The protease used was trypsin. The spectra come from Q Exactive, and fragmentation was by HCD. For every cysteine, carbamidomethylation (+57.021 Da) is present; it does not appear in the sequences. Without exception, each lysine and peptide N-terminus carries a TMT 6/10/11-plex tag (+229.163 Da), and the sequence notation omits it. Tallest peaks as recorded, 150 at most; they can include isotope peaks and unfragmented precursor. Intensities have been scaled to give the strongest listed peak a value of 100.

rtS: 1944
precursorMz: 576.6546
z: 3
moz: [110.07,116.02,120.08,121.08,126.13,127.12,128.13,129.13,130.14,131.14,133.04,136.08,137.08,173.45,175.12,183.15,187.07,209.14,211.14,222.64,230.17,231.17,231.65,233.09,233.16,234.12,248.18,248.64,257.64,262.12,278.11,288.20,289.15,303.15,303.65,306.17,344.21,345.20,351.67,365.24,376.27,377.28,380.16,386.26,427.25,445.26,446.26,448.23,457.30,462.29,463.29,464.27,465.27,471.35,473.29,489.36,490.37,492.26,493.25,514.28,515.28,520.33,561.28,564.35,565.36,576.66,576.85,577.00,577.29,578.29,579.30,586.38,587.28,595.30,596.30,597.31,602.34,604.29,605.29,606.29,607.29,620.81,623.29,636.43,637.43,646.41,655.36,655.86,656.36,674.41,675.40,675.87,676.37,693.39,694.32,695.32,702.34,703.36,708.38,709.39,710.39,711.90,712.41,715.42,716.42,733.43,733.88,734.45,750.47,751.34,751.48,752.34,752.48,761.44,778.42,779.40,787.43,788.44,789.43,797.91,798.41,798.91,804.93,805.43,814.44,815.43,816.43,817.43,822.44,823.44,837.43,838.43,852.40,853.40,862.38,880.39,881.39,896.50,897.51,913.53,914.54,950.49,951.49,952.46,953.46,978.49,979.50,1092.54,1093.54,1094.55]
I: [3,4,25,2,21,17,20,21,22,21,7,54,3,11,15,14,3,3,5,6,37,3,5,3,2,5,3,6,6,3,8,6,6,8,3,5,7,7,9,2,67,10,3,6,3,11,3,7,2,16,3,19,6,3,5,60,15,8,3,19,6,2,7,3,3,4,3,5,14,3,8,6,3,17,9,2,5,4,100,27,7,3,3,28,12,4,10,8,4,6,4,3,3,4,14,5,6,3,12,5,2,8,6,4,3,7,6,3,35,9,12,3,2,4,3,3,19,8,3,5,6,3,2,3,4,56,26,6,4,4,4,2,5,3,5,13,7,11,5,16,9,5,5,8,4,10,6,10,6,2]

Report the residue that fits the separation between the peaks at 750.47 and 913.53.
Delta = 163.06; match: tyrosine (Y) (residue mass 163.06).

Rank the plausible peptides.
NTCPLYNFLK (0.99)

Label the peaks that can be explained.
F immonium (120.08), F immonium isotope (121.08), tag reporter (126.13), tag reporter (127.12), tag reporter (128.13), tag reporter (129.13), tag reporter (130.14), tag reporter (131.14), C(cam) immonium (133.04), Y immonium (136.08), Y immonium isotope (137.08), int. PL-CO (183.15), int. PL (211.14), tag ion (230.17), tag ion isotope (231.17), int. NF-CO (234.12), int. NF (262.12), int. YN (278.11), b(1) (344.21), y(1) (376.27), y(1) isotope (377.28), b(2)-H2O (427.25), b(2) (445.26), b(2) isotope (446.26), y(2)-H2O (471.35), y(2) (489.36), y(2) isotope (490.37), b(3)-H2O (587.28), b(3) (605.29), b(3) isotope (606.29), y(3) (636.43), y(3) isotope (637.43), b(4) (702.34), y(4) (750.47), y(4) isotope (751.48), y(4) 2nd isotope (752.48), a(5) (787.43), a(5) isotope (788.44), a(5) 2nd isotope (789.43), b(5)-NH3 (798.41), b(5) (815.43), b(5) isotope (816.43), b(5) 2nd isotope (817.43), y(5)-NH3 (896.50), y(5) (913.53), y(5) isotope (914.54), a(6) (950.49), a(6) isotope (951.49), b(6) (978.49), b(6) isotope (979.50), b(7) (1092.54), b(7) isotope (1093.54)

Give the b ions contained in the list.
b1, b2, b3, b4, b5, b6 and b7.

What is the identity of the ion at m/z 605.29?
m/z 605.29 is b(3): the first 3 residues (NTC), charge 1+.

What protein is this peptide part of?
Probable glutathione peroxidase 3, mitochondrial (GPX3, O22850), residues 147 to 156; the same sequence is also encoded elsewhere (other genes: 1).